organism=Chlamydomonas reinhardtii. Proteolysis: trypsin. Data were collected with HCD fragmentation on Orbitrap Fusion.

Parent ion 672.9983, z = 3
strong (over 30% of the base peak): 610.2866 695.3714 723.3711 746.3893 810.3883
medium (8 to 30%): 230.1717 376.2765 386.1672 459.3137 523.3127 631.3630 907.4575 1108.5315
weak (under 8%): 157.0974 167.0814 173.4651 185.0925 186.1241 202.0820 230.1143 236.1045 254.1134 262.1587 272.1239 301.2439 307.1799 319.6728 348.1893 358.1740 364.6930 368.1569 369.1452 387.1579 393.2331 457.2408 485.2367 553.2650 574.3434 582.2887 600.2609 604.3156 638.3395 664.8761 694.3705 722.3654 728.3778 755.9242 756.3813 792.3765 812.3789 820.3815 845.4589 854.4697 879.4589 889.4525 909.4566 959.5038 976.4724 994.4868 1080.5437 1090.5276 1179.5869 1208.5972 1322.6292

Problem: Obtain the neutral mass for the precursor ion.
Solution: Computed: 2015.973 Da. Method: (m/z − 1.00728) × 3.

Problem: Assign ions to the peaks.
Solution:
* 376.2765 = y1+
* 523.3127 = y2+
* 262.1587 = y2++
* 638.3395 = y3+
* 319.6728 = y3++
* 810.3883 = y5+
* 909.4566 = y6+
* 393.2331 = b1+
* 553.2650 = b2+
* 610.2866 = b3+
* 723.3711 = b4+
* 907.4575 = b6+
* 994.4868 = b7+
* 1108.5315 = b8+
* 1322.6292 = b10+
* 459.3137 = y2-CH4SO+
* 574.3434 = y3-CH4SO+
* 631.3630 = y4-CH4SO+
* 746.3893 = y5-CH4SO+
* 792.3765 = y5-H2O+
* 845.4589 = y6-CH4SO+
* 959.5038 = y7-CH4SO+
* 889.4525 = b6-H2O+
* 976.4724 = b7-H2O+
* 1090.5276 = b8-H2O+
* 582.2887 = a3+
* 695.3714 = a4+
* 879.4589 = a6+
* 1080.5437 = a8+
* 157.0974 = PS-CO internal
* 167.0814 = PS-H2O internal
* 185.0925 = PS internal
* 202.0820 = SN internal
* 254.1134 = PSS-H2O internal
* 272.1239 = PSS internal
* 386.1672 = PSSN internal
* 485.2367 = PSSNV internal
* 600.2609 = PSSNVD internal
* 230.1717 = intact tag

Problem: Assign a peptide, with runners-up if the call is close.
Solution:
  [+229.1629]-YC[+57.0215]GIPSSNVDGDM[+15.9949]K[+229.1629] | confident

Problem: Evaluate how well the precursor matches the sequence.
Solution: m/z (calc) = 672.9972; error = +1.6 ppm.

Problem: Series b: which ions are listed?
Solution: b1, b2, b3, b4, b6, b7, b8 and b10.

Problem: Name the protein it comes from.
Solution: Uncharacterized protein (CHLRE_09g406600v5, A8J7S1), residues 319 to 332.

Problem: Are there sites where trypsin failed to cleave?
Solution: Zero missed sites.